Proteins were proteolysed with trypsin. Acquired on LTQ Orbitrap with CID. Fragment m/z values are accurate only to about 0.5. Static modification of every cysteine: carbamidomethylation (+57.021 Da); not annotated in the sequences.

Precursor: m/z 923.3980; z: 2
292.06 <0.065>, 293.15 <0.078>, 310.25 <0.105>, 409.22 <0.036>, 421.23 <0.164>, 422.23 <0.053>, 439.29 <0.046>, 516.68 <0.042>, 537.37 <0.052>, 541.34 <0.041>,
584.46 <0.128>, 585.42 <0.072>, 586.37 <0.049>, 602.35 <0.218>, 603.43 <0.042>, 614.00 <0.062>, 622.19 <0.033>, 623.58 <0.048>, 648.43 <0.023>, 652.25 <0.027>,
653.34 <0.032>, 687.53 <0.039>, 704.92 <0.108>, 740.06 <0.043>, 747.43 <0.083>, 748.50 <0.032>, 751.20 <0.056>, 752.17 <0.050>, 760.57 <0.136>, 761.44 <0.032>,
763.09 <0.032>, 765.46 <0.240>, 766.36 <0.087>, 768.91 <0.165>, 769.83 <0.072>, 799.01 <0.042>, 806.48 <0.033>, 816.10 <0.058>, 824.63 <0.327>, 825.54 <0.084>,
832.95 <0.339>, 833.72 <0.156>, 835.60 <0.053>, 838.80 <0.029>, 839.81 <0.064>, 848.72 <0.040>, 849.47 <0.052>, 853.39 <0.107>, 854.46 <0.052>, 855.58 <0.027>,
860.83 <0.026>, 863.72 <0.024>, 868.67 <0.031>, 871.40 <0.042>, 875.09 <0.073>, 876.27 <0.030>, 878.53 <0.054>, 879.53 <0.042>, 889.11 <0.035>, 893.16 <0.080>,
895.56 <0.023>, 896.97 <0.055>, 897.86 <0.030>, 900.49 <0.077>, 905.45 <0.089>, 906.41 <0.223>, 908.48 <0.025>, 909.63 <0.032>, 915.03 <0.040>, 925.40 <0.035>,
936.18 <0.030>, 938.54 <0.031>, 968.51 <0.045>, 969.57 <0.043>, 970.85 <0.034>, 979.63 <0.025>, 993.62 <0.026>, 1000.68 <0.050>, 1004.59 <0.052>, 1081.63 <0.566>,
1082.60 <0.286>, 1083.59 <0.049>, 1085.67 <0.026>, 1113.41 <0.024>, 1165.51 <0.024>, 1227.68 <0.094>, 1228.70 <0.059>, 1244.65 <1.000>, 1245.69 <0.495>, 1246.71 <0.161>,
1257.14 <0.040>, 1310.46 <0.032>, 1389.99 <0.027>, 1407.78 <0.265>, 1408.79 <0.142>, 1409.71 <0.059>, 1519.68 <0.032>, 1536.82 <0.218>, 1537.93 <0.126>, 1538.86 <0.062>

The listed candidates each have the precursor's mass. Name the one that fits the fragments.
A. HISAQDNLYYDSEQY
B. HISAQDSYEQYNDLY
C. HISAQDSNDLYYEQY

HISAQDSNDLYYEQY, option C. Number of matched b and y ions: 12 for A, 6 for B and 18 for C.

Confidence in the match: almost certain, 99%
What each peak is:
310.25	y2 or a3
421.23	y3-H2O
439.29	y3
537.37	b5
602.35	y4
603.43	y4 M+1
747.43	y5-H2O
748.50	y5-H2O M+1
765.46	y5
766.36	y5 M+1
768.91	b13++
832.95	b14++
853.39	b8
854.46	b8 M+1
878.53	y6
968.51	b9
993.62	y7
1081.63	b10
1082.60	b10 M+1
1227.68	b11-NH3
1228.70	b11-NH3 M+1
1244.65	b11
1245.69	b11 M+1
1407.78	b12
1408.79	b12 M+1
1519.68	b13-NH3
1536.82	b13
1537.93	b13 M+1